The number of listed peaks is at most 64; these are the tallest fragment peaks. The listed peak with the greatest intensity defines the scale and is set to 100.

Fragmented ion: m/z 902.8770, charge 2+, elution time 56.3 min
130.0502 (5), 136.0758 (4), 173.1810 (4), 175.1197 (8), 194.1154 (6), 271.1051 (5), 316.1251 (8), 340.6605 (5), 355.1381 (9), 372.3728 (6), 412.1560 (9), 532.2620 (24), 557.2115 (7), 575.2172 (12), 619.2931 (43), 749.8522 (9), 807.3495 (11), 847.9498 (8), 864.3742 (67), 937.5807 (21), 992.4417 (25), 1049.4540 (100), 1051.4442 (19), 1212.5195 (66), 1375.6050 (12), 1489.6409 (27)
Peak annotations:
* 175.1197 = y1 +R
* 532.2620 = y5
* 619.2931 = y6 +S
* 807.3495 = y8 +GM
* 864.3742 = y9 +G
* 992.4417 = y10 +Q
* 1049.4540 = y11 +G
* 1212.5195 = y12 +Y
* 1375.6050 = y13 +Y
* 1489.6409 = y15 +GG
* 316.1251 = b5
* 355.1381 = b6-H2O
* 412.1560 = b7-H2O
* 575.2172 = b8-H2O
* 136.0758 = immonium Y
Best hit: GGGGSGGYYGQGGMSGGGWR
ID confidence: 99%
Chemical formula: C75H105N25O26S
Theoretical neutral mass: 1803.7383 Da
Share of listed intensity explained: 82%
Cleavages seen: 10 of 19
Protein match: Heterogeneous nuclear ribonucleoprotein H3 (HNRNPH3, P31942)
Location: 324-343
Organism: Homo sapiens
Observed mass: 1803.739 Da
Order not shown by the fragments: G1-S5, G13-M14, G16-W19

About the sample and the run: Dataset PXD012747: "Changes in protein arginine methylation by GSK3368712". The origin of the sample is Homo sapiens. Urea lysis, reduction, alkylation, trypsin digestion, C18 desalting; immunoaffinity enrichment (MethylScan) with mono-methyl, asymmetric and symmetric dimethyl arginine motif antibodies; STAGE tip cleanup, secondary trypsin digest; label-free LC-MS/MS on Orbitrap Fusion Lumos. Digestion of the proteins employed trypsin. Fragmentation: HCD.